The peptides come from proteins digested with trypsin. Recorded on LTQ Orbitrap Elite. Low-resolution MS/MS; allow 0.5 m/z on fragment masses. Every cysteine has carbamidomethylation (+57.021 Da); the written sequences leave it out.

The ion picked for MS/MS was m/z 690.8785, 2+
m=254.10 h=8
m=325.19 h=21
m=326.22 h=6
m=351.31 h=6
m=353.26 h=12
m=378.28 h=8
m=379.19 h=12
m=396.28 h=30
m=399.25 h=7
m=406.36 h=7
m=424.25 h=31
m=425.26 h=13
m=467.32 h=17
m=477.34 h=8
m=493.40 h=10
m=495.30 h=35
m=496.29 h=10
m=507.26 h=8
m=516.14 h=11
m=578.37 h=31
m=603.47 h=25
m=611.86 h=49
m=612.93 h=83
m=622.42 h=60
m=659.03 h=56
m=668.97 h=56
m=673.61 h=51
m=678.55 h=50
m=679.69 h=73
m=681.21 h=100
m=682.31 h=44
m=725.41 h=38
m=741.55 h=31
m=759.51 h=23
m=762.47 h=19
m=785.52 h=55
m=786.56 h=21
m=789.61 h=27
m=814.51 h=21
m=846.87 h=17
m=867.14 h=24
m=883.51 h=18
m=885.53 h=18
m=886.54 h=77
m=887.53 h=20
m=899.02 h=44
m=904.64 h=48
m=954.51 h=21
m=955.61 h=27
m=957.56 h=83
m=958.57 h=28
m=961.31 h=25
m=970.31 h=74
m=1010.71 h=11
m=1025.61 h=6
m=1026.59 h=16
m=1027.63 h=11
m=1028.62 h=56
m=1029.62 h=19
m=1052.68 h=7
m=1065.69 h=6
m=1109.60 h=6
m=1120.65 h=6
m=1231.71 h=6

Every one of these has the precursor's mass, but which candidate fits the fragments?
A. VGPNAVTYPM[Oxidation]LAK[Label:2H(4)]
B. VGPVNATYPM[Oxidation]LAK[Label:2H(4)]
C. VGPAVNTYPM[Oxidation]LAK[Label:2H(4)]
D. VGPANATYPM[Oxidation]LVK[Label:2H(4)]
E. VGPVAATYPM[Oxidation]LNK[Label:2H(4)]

VGPVAATYPM[Oxidation]LNK[Label:2H(4)], choice E.

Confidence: 99%
Ion assignments:
  254.10 b3
  325.19 a4
  353.26 b4
  378.28 y3
  396.28 a5
  406.36 b5-H2O
  424.25 b5
  467.32 a6
  477.34 b6-H2O
  495.30 b6
  496.29 b6 iso1
  507.26 y4-H2O
  578.37 b7-H2O
  612.93 y11++
  622.42 y5
  759.51 b8
  785.52 y6
  786.56 y6 iso1
  886.54 y7
  887.53 y7 iso1
  957.56 y8
  958.57 y8 iso1
  1028.62 y9
  1029.62 y9 iso1
  1109.60 y10-H2O